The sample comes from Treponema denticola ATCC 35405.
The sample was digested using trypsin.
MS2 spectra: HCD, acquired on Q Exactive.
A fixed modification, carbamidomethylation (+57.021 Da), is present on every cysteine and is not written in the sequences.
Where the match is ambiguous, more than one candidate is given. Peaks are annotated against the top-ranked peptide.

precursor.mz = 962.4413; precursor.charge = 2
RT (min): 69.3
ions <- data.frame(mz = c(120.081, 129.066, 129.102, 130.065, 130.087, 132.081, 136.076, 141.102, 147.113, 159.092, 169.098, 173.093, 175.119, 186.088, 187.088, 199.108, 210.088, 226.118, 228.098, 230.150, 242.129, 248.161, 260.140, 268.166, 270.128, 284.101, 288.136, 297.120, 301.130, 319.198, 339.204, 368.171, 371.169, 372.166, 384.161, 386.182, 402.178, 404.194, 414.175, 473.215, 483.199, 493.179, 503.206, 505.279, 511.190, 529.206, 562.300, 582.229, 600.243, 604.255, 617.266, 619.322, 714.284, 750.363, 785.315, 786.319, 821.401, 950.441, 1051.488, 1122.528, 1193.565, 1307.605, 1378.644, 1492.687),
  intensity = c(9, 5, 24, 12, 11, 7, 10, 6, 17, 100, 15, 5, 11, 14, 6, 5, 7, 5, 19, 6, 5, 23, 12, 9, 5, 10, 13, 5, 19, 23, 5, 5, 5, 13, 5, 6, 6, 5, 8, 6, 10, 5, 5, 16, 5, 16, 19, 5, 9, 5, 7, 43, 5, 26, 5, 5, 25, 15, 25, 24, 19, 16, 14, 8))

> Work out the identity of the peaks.
159.092 [Imm-W], 619.322 [y(6)], 750.363 [y(7)], 821.401 [y(8)], 1051.488 [y(10)], 1122.528 [y(11)], 129.102 [y(1)-H2O], 248.161 [y(2)], 319.198 [y(3)], 1193.565 [y(12)], 301.130 [internal-WN], 228.098 [b(3)-H2O], 562.300 [y(5)], 147.113 [y(1)], 505.279 [y(4)], 1307.605 [y(13)], 529.206 [b(5)-NH3], 950.441 [y(9)], 186.088 [internal-NA], 1378.644 [y(14)], 372.166 [internal-WNA], 288.136 [internal-TW], 260.140 [internal-TW-CO], 130.087 [y(1)-NH3], 600.243 [b(6)-NH3], 1492.687 [y(15)], 414.175 [b(4)-H2O], 617.266 [b(6)], 473.215 [internal-TWNA], 230.150 [y(2)-H2O], 402.178 [internal-TWN], 371.169 [internal-NANA], 173.093 [internal-AT], 714.284 [b(7)-NH3]

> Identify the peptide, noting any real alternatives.
GSTWNANAATEAMGGWATK
Estimated confidence: high, 99%

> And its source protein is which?
Galactose/glucose-binding lipoprotein (mglB, Q73KK1), residues 167 to 185.